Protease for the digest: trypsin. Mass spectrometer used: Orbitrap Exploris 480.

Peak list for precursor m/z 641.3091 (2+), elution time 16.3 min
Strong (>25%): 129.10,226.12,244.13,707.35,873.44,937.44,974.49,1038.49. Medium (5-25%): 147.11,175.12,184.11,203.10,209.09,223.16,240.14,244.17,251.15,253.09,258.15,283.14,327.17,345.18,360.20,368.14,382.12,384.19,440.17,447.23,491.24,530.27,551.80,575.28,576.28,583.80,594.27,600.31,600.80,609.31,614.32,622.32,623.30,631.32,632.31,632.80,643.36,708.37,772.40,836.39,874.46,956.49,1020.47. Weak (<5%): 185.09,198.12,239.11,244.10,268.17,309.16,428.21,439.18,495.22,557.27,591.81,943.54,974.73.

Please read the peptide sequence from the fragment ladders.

The precursor at m/z 641.3091 with charge 2+ has a neutral mass of 1280.604 Da.

y ladder, read from the C-terminal end, beginning with water plus a proton (19.018):
y1 175.12: +156.10 = R
y3 360.20: +185.08 = a mass that would fit A + N, or G + Q
y4 447.23: +87.03 = S
y5 594.27: +147.04 = M(+15.99)
y6 707.35: +113.08 = L/I
y7 836.39: +129.04 = E
y8 937.44: +101.05 = T
y9 1038.49: +101.05 = T
MH+ - last y ion: 243.12 = a mass that would fit D + K, or R + S

b series, N-terminal residue first, counted from a proton (1.007):
b2 244.13: +243.12 = a mass that would fit D + K, or R + S
b3 345.18: +101.05 = T

Combined: <gap 243.12>TTELM(+15.99)S<gap 185.08>R. These steps give only the mass of each gap. Read L as L or I.

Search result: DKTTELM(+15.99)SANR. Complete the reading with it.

243.12 = DK (calculated 243.122)
185.08 = AN (calculated 185.080)
Total: 1280.603 Da calculated, 1280.604 Da from the precursor.

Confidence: firm, 99%
Matched peaks: y1 175.12 | internal-TT-H2O 185.09 | internal-TT 203.10 | b2-H2O 226.12 | b2 244.13 | b3-H2O 327.17 | b3 345.18 | y3 360.20 | b4-H2O 428.21 | y4 447.23 | y5-CH4SO 530.27 | y10-CH4SO²⁺ 551.80 | y10-NH3²⁺ 575.28 | y10²⁺ 583.80 | y5 594.27 | prec-CH4SO²⁺ 609.31 | prec-H2O²⁺ 632.31 | prec-NH3²⁺ 632.80 | y6-CH4SO 643.36 | y6 707.35 | y7-CH4SO 772.40 | y7 836.39 | y8-CH4SO 873.44 | y8 937.44 | y9-CH4SO 974.49 | y9-H2O 1020.47 | y9 1038.49